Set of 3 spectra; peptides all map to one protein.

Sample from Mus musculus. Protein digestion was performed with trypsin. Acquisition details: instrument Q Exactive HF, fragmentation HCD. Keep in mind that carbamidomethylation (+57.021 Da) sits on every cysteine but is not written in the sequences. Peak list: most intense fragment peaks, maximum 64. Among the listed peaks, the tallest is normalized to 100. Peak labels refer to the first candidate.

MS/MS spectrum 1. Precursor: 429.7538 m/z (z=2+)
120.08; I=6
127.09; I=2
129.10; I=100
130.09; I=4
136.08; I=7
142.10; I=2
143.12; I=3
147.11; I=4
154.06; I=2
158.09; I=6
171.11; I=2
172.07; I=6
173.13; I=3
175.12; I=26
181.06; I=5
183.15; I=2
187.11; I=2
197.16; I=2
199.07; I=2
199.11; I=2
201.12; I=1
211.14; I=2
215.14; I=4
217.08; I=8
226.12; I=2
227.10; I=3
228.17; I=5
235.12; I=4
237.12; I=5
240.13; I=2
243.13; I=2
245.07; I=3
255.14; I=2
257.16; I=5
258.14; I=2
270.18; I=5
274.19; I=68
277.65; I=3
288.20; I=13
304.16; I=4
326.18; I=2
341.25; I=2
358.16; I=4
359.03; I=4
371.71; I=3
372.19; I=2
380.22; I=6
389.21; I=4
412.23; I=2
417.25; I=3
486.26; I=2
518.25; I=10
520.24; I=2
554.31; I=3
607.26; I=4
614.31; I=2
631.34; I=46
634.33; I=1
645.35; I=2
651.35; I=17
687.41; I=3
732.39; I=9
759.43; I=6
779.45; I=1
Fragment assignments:
158.09 y1-NH3
175.12 y1
211.14 b2-NH3
215.14 LE-CO internal
217.08 ED-CO internal
228.17 b2
243.13 LE internal
245.07 ED internal
257.16 y2-NH3
274.19 y2
341.25 b3
358.16 LED internal
371.71 y6-NH3(2+)
372.19 y3-NH3
380.22 y6(2+)
389.21 y3
486.26 KLED internal
518.25 y4
614.31 y5-NH3
631.34 y5
759.43 y6
Suggested sequence: VKLEDVR
Certainty: 99%

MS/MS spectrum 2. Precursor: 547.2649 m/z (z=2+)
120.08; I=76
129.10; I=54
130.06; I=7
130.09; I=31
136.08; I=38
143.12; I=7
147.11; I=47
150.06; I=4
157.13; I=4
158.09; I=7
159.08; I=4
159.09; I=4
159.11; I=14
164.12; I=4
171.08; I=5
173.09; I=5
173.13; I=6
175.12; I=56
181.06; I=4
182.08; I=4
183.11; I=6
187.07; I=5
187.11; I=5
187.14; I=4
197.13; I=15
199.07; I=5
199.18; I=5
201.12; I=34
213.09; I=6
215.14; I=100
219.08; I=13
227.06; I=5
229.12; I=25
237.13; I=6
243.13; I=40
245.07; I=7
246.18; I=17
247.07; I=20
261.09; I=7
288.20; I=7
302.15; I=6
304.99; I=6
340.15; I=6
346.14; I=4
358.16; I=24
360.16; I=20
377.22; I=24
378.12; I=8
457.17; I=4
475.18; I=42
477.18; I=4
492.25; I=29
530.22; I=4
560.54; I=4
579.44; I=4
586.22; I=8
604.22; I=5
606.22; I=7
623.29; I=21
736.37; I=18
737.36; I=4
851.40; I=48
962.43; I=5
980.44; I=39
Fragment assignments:
129.10 y1-H2O
130.09 y1-NH3
147.11 y1
201.12 DL-CO internal
215.14 a2
219.08 MD-CO internal
227.06 ED-H2O internal
229.12 DL internal
243.13 b2
245.07 ED internal
246.18 y2
247.07 MD internal
340.15 b3-H2O
346.14 DMV internal
358.16 b3
360.16 DLM internal
377.22 y3
378.12 MDM internal
475.18 DLMD internal
492.25 y4
623.29 y5
736.37 y6
851.40 y7
962.43 y8-H2O
980.44 y8
Suggested sequence: IEDLMDMVK
Certainty: 99%

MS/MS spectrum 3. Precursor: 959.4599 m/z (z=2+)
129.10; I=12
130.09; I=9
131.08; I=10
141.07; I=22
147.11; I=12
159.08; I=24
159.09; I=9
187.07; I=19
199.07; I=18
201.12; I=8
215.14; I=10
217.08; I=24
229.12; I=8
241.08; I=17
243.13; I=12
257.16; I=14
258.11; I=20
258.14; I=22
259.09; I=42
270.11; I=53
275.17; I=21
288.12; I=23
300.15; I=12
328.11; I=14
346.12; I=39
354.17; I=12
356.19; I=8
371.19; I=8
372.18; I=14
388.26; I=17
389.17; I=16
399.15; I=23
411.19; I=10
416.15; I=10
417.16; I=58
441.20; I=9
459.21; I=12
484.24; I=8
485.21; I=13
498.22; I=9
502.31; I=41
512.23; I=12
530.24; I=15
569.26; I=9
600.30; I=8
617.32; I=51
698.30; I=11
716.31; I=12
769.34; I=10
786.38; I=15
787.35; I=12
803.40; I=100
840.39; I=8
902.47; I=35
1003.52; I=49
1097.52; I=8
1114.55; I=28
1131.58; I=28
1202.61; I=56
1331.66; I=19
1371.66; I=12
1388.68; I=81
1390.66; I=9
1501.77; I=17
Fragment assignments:
129.10 y1-H2O
130.09 y1-NH3
131.08 a2
141.07 b2-H2O
147.11 y1
159.08 b2
159.09 imm. W
187.07 GE internal
199.07 SE-H2O internal
201.12 TV internal
215.14 EL-CO internal
217.08 SE internal
241.08 EE-H2O internal
243.13 EL internal
257.16 y2-H2O
258.11 GEA internal
258.14 y2-NH3
259.09 EE internal
270.11 b3-H2O
275.17 y2
288.12 b3
300.15 ELG internal
328.11 SEE-H2O internal
346.12 SEE internal
371.19 LGEA internal
388.26 y3
389.17 a4
399.15 b4-H2O
416.15 WDN internal
417.16 b4
459.21 SEEL internal
512.23 b5-H2O
530.24 b5
569.26 b6-H2O
600.30 y5-NH3
617.32 y5
698.30 b7-H2O
716.31 b7
769.34 b8-H2O
786.38 y6-NH3
787.35 b8
803.40 y6
902.47 y7
1003.52 y8
1097.52 b11-H2O
1114.55 y9-NH3
1131.58 y9
1202.61 y10
1331.66 y11
1371.66 y12-NH3
1388.68 y12
1501.77 y13
Suggested sequence: ASEELGEAQTVWDNLQK
Certainty: 99%

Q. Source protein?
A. Synaptonemal complex central element protein 1 (Syce1, Q9D495).

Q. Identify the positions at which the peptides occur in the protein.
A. IEDLMDMVK (35-43), ASEELGEAQTVWDNLQK (72-88), VKLEDVR (206-212).

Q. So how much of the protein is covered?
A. Coverage by residue: 33 of 329 (10%).